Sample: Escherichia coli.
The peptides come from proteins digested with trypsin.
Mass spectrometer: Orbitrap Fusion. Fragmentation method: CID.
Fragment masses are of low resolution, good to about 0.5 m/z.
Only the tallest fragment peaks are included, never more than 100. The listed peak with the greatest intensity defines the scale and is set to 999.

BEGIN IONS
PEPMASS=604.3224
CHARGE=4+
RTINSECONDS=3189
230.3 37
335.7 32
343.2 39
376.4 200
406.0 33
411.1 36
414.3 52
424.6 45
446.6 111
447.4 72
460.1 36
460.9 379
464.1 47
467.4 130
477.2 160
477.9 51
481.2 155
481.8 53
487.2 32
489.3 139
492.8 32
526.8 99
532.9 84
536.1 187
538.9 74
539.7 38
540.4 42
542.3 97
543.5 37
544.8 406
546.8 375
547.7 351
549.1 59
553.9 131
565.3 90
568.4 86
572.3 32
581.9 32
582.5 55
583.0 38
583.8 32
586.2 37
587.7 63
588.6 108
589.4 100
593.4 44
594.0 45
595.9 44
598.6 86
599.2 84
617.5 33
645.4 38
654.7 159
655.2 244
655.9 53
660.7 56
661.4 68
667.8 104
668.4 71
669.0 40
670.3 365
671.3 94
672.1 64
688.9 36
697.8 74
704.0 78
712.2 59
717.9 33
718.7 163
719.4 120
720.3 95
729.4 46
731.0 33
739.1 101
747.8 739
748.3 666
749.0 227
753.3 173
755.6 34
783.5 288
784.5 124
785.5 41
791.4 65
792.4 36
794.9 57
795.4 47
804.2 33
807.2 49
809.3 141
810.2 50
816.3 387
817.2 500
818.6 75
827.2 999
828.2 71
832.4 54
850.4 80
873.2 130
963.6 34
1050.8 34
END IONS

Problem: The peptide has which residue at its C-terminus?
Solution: The residue is arginine (R).

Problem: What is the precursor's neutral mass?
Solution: The value is 2413.260 Da, the product of (m/z − 1.00728) and 4.

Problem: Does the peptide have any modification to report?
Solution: Yes, it is modified: a TMT 6/10/11-plex tag on the N-terminus.

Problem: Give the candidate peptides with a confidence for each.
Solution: [TMT6plex]-IAQQLHWVDREPFTGTMR
Estimated confidence: high

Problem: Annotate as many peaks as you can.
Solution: 464.1 is y4, 565.3 is y5, 712.2 is y6, 809.3 is y7, 655.2 is y11²⁺, 747.8 is y12²⁺, 816.3 is y13²⁺, 544.8 is y13³⁺, 873.2 is y14²⁺, 667.8 is y16³⁺, 343.2 is b1, 414.3 is b2, 542.3 is b3, 783.5 is b5, 460.9 is b6²⁺, 553.9 is b7²⁺, 739.1 is b10²⁺, 536.1 is b11³⁺, 670.3 is b4 or b15³⁺, 543.5 is b3 iso1, 784.5 is b5 iso1, 810.2 is y7 iso1

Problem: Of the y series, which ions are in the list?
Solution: y4, y5, y6, y7, y11, y12, y13, y14 and y16.